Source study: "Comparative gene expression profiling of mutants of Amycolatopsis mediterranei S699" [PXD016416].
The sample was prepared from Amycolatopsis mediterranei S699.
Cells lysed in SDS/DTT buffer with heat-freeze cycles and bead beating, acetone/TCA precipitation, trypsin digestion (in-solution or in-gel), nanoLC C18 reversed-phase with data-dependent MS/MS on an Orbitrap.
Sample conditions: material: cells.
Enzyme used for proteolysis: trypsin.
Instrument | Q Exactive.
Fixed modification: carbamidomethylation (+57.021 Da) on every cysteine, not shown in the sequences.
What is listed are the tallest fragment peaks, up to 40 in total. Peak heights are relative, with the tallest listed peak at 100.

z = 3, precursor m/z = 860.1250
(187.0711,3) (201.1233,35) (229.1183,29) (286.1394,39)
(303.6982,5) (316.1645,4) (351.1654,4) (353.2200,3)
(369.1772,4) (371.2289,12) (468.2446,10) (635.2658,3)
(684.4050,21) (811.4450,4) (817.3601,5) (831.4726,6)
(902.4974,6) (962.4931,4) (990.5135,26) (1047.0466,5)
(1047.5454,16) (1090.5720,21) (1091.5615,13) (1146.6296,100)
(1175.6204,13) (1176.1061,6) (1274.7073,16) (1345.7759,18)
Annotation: 1146.6296 -> y10 | 286.1394 -> b3 | 201.1233 -> a2 | 229.1183 -> b2 | 990.5135 -> y18^2 | 684.4050 -> y6 | 1090.5720 -> y20^2 | 1345.7759 -> y12 | 1274.7073 -> y11 | 1175.6204 -> y22^2 | 371.2289 -> internal-GLSL | 468.2446 -> b5-18 | 831.4726 -> y7 | 902.4974 -> y8 | 1047.0466 -> y19^2 | 811.4450 -> y14^2 | 316.1645 -> internal-PFA | 187.0711 -> internal-EG
Leading candidate: VEGLSLGADDYLAKPFAFPELVAR
Match confidence: almost certain
Chemical formula: C120H184N28O35 | Precursor error: +2.0 ppm | Organism: Amycolatopsis mediterranei